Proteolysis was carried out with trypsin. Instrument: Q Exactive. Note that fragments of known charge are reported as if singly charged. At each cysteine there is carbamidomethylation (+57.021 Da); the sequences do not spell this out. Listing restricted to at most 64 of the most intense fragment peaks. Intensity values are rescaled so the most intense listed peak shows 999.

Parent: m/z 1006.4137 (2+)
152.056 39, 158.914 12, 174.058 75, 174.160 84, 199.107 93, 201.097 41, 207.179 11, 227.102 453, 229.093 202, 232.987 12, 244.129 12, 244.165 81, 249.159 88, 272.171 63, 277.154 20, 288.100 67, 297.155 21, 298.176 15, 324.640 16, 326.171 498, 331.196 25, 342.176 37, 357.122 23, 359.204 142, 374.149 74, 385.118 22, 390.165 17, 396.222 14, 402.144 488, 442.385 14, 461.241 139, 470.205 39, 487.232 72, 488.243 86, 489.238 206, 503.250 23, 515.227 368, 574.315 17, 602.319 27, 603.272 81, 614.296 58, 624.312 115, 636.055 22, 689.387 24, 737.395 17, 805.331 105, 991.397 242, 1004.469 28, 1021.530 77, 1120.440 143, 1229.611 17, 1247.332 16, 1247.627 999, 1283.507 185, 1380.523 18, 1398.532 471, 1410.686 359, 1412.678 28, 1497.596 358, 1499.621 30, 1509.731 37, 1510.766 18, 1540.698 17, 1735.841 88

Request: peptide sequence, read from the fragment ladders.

The 2+ precursor at m/z 1006.4137 corresponds to a neutral mass of 2010.813 Da.

y series, read from the C-terminus, starting from water plus a proton (19.018):
y2 272.171: +253.153 = a mass that would fit P + R
y3 359.204: +87.033 = S
y4 488.243: +129.039 = E
y5 603.272: +115.029 = D
y7 805.331: +202.059 = a mass that would fit A + M, or D + S
y(n) 991.397: +186.066 = a mass that would fit W, or A + D, or E + G
y(n) 1120.440: +129.043 = E
y(n) 1283.507: +163.067 = Y
y(n) 1398.532: +115.025 = D
y(n) 1497.596: +99.064 = V
Taking the last y ion from MH+ leaves 514.22 = a gap that this step does not resolve

Beginning at a proton (1.007), read the b ions from the N-terminus:
b1 174.058: +173.051 = M with the terminal +42.01
b2 288.100: +114.042 = N
b3 402.144: +114.044 = N
b4 515.227: +113.083 = L/I
b5 614.296: +99.069 = V

These steps get as far as [Acetyl]-MNNLVDYE<gap 186.066><gap 202.059>DES<gap 253.153>, leaving the gaps open. Leu and Ile weigh the same, so both are written L.

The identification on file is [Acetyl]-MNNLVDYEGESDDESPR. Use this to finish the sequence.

GE accounts for the 186.066 gap (calc. 186.064).
SD accounts for the 202.059 gap (calc. 202.059).
PR accounts for the 253.153 gap (calc. 253.154).
The peptide's calculated mass is 2010.811 Da.

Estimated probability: 99%
Annotated peaks:
174.058	b_1
201.097	internal NN-CO
229.093	internal NN
272.171	y_2
288.100	b_2
342.176	y_3-NH3
359.204	y_3
374.149	a_3
385.118	b_3-NH3
402.144	b_3
487.232	a_4
488.243	y_4
515.227	b_4
603.272	y_5
614.296	b_5
805.331	y_7
991.397	y_9
1120.440	y_10
1283.507	y_11
1380.523	y_12-H2O
1398.532	y_12
1497.596	y_13